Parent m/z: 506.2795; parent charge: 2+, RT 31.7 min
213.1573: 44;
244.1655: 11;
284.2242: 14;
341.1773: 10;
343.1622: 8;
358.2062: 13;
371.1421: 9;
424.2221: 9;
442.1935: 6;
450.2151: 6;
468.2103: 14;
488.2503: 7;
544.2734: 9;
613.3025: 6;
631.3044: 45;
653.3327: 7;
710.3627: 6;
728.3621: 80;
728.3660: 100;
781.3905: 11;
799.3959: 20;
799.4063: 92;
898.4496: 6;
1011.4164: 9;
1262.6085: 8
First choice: LVAPSGENPK (near certain)
Calculated monoisotopic mass: 1010.5397 Da; Share of listed intensity explained: 46%; Bond coverage: 7 of 9; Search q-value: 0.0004; Protein match: Iron-sulfur cluster assembly factor IBA57, mitochondrial (iba57.S, A0A1L8FQC7); Organism: Xenopus laevis; Observed mass: 1010.544 Da; Order taken from the database: G6-E7, P9-K10
Peak annotations: 213.1573 [b2], 244.1655 [y2], 341.1773 [y3-NH3], 358.2062 [y3], 544.2734 [y5], 613.3025 [y6-H2O], 631.3044 [y6], 728.3621 [y7], 781.3905 [y8-H2O], 799.3959 [y8], 898.4496 [y9]

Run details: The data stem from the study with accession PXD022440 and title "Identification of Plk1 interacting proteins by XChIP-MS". Sample source (organism): Xenopus laevis. The sample: material: chromatin immunoprecipitate from sperm nuclei replicated in egg extract; extract: formaldehyde cross-linked chromatin immunoprecipitation, in-gel tryptic digest. Proteolytic enzyme: trypsin. Note that the instrument was TripleTOF 4600.